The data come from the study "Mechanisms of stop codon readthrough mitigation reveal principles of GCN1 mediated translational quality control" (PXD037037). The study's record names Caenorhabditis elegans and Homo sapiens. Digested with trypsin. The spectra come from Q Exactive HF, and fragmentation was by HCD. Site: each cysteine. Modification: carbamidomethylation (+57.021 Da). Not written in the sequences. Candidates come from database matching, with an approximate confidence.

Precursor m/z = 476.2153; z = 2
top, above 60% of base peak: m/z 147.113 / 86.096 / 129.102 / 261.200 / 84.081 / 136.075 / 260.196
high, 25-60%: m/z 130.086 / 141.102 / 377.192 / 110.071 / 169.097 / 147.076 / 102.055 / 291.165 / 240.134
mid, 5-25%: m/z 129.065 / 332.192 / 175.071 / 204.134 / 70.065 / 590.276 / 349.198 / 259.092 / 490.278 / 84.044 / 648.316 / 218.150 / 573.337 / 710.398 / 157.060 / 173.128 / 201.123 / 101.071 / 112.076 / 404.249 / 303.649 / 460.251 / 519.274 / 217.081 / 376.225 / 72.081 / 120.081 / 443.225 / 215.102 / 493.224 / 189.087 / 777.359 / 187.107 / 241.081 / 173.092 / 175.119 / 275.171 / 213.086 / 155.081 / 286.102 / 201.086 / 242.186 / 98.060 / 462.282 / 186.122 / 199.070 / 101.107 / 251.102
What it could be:
1. SSEEDLSGK - 99%
Matched intensity: 45%
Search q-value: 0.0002
Protein match: NK-tumor recognition protein (NKTR, P30414)
Organism: Homo sapiens
Residues whose order the peaks leave open: none
Assigned peaks:
* 147.11 = y1
* 204.13 = y2
* 291.17 = y3
* 404.25 = y4
* 519.27 = y5
* 648.32 = y6
* 777.36 = y7
* 175.07 = b2
* 129.10 = y1-H2O
* 130.09 = y1-NH3
* 186.12 = y2-H2O
* 187.11 = y2-NH3
* 157.06 = b2-H2O
* 286.10 = b3-H2O
* 147.08 = a2
* 84.04 = immonium E-H2O
* 84.08 = immonium K-NH3
* 86.10 = immonium L/I
* 101.11 = immonium K
* 102.06 = immonium E